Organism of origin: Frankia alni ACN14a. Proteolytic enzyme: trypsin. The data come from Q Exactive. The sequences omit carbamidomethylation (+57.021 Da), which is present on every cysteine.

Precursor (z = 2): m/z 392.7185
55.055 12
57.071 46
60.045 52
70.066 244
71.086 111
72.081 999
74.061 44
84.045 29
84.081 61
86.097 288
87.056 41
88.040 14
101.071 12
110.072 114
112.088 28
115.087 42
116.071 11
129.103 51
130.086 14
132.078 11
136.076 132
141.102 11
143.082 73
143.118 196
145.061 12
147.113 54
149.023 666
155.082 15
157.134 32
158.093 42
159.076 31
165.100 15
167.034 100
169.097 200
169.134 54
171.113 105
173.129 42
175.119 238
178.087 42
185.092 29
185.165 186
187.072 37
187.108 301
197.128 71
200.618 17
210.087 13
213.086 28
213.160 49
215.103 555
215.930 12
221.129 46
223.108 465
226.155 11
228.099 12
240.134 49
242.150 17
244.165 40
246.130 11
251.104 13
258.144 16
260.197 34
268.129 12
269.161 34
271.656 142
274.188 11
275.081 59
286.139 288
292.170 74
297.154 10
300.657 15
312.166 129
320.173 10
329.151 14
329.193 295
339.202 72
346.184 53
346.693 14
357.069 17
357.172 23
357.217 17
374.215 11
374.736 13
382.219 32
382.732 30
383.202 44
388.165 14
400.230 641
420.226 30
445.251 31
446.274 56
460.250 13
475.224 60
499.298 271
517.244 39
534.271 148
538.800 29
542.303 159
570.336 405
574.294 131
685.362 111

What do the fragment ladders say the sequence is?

Precursor record: m/z 392.7185 | charge 2+ | neutral mass 783.422 Da.

y ions read from the C-terminal end; the starting point is water plus a proton (19.018):
y1 175.119: +156.101 = R
y3 329.193: +154.074 = possibly G + P
y4 400.230: +71.037 = A
y5 499.298: +99.068 = V
y6 570.336: +71.038 = A
y7 685.362: +115.026 = D
Going from the last y ion to the whole peptide (MH+): 99.07 = V

b ladder as read from the N-terminus, with a proton (1.007) as the base:
b2 215.103: +214.096 = possibly D + V
b3 286.139: +71.036 = A

That gives VDAVA[154.074]R; these steps do not settle the rest.

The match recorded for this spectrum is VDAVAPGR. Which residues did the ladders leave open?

154.074 = PG (calculated 154.074)
Calculated mass 783.424 Da; observed 783.422 Da.

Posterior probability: 0.99
Matched peaks: 72.081 -> imm. V; 400.230 -> y4; 215.103 -> b2; 570.336 -> y6; 187.108 -> a2; 329.193 -> y3; 286.139 -> b3; 499.298 -> y5; 70.066 -> imm. P; 175.119 -> y1; 169.097 -> internal-AP; 143.118 -> internal-AV-CO; 312.166 -> y3-NH3; 685.362 -> y7; 171.113 -> internal-AV; 339.202 -> internal-AVAP; 383.202 -> y4-NH3; 158.093 -> y1-NH3; 187.072 -> internal-DA; 382.219 -> y4-H2O; 159.076 -> internal-DA-CO; 112.088 -> imm. R-NH3; 200.618 -> y4++; 242.150 -> internal-AVA; 258.144 -> a3; 155.082 -> internal-PG; 88.040 -> imm. D; 268.129 -> b3-H2O; 141.102 -> internal-AP-CO